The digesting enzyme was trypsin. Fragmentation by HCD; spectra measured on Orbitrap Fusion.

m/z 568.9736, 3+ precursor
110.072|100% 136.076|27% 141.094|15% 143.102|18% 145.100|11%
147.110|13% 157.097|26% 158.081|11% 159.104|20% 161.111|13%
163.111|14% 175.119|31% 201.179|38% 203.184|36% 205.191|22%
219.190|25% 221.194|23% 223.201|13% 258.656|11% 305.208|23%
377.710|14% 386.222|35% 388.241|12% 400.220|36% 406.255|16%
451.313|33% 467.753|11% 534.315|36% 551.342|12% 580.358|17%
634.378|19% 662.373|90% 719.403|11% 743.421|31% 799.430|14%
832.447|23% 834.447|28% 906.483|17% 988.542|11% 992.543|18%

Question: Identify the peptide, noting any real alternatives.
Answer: (itraq8)-TQQHYYEK(itraq8) (high, 99%)

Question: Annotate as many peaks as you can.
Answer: imm(H) = 110.072; imm(Y) = 136.076; b4^2 = 400.220; b1 = 406.255; y1 = 451.313; b2 = 534.315; y2 = 580.358; a3 = 634.378; b3 = 662.373; y3 = 743.421; b4 = 799.430; y4 = 906.483

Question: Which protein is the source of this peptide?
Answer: Glycogen phosphorylase, muscle form (PYGM, P00489, Oryctolagus cuniculus), residues 71 to 78 (shared; other genes: 11).

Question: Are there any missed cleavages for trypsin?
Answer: No site was missed.

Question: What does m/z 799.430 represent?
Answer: It is b4 at m/z 799.430: the first 4 residues (TQQH), charge 1+.

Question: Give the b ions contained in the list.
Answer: b1, b2, b3 and b4.